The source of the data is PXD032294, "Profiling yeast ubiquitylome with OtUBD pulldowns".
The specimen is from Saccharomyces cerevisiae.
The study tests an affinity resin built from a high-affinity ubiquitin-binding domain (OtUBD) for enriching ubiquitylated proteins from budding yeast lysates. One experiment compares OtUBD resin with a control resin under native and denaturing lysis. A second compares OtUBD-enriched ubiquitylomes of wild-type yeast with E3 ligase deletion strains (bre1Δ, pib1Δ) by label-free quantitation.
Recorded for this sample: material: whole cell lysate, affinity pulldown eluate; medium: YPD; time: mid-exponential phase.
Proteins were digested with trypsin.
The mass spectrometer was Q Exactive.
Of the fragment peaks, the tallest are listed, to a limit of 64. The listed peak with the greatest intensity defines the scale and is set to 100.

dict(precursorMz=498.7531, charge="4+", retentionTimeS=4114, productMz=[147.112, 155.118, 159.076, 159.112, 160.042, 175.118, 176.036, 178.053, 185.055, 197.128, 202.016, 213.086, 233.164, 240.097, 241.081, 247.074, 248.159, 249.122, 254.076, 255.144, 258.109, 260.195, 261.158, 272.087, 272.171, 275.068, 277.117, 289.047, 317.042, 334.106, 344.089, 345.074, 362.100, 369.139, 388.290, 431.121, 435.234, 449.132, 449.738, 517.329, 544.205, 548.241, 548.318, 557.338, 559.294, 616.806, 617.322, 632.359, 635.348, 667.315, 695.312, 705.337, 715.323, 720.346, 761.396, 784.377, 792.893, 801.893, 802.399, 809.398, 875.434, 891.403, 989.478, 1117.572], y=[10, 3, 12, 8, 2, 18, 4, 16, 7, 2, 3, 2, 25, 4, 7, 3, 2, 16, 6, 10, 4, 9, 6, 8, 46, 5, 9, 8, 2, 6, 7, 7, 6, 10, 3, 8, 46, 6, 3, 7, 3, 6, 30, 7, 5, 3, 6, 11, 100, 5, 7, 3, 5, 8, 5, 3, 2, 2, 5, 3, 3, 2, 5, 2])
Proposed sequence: LFEEQLDKNNEDEKLK, probability 99%
Modifications: none; Chemical formula: C86H138N22O32; Monoisotopic mass: 1990.9848 Da; Precursor error: -0.7 ppm; Explained intensity: 17%; Bond coverage: 12 of 15; Source protein: Mitochondrial import receptor subunit TOM70 (TOM70, P07213); Location: 311-326; Protein's organism: Saccharomyces cerevisiae; Order not fixed by the main ion series: L1-F2, E4-L6
Assignments:
y1 147.11
a2 233.16
y2 260.20
b2 261.16
y3 388.29
y4 517.33
y9^2+ 559.29
y10^2+ 616.81
y5 632.36
y6 761.40
y13-18^2+ 792.89
y13^2+ 801.89
y7 875.43
y8 989.48
y9 1117.57